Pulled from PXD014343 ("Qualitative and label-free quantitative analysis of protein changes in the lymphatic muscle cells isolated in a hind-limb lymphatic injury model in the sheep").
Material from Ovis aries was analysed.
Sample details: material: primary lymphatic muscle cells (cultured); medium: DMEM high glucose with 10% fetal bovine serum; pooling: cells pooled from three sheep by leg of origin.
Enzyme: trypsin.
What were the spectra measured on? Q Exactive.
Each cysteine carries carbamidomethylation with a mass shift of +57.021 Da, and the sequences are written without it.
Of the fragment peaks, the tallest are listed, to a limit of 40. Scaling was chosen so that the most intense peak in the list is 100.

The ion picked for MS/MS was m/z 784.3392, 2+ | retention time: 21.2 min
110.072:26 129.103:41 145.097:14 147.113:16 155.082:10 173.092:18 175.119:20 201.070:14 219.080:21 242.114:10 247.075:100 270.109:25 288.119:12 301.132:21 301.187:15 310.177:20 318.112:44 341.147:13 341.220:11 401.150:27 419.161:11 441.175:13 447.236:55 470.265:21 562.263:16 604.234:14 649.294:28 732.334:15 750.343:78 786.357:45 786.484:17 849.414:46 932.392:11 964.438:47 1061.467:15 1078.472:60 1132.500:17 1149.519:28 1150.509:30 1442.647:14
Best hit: MDATANDVTSDHYK
Probability: 99%
Modifications: none; Share of listed intensity explained: 78%; Bonds covered: 12 of 13; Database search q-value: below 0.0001; Species: Ovis aries
Fragment assignments:
110.072 26 imm(H)
129.103 41 y1-H2O
145.097 14 AT-CO internal
147.113 16 y1
155.082 10 AT-H2O internal
173.092 18 AT internal
175.119 20 ?
201.070 14 ?
219.080 21 a2
242.114 10 ?
247.075 100 b2
270.109 25 DAT-H2O internal
288.119 12 DAT internal
301.132 21 HY internal
301.187 15 ?
310.177 20 y2
318.112 44 b3
341.147 13 ?
341.220 11 ?
401.150 27 b4-H2O
419.161 11 b4
441.175 13 TSDH internal
447.236 55 y3
470.265 21 ?
562.263 16 y4
604.234 14 b6
649.294 28 y5
732.334 15 y6-H2O
750.343 78 y6
786.357 45 ?
786.484 17 ?
849.414 46 y7
932.392 11 ?
964.438 47 y8
1061.467 15 ?
1078.472 60 y9
1132.500 17 y10-NH3
1149.519 28 y10
1150.509 30 ?
1442.647 14 ?